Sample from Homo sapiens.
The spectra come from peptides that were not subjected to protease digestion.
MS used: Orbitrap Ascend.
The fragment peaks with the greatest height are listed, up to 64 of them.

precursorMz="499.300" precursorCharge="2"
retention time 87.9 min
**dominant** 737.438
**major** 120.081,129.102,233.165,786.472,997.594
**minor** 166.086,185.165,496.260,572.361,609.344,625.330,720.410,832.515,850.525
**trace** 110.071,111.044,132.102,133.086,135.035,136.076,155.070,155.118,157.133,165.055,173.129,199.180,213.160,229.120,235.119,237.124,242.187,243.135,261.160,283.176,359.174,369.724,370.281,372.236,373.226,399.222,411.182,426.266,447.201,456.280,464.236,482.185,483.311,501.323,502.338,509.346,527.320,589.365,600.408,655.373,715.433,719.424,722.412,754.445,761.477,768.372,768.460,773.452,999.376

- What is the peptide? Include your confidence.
  FIKIKMAF
Posterior probability: 0.99

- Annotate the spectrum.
  166.086 -> y1, 237.124 -> y2, 496.260 -> y4, 609.344 -> y5, 737.438 -> y6, 850.525 -> y7, 261.160 -> b2, 502.338 -> b4, 761.477 -> b6, 832.515 -> b7, 720.410 -> y6-NH3, 372.236 -> b6-H2O^2+, 233.165 -> a2, 997.594 -> precursor, 242.187 -> internal IK, 370.281 -> internal KIK, 373.226 -> internal IKM, 501.323 -> internal KIKM, 120.081 -> imm F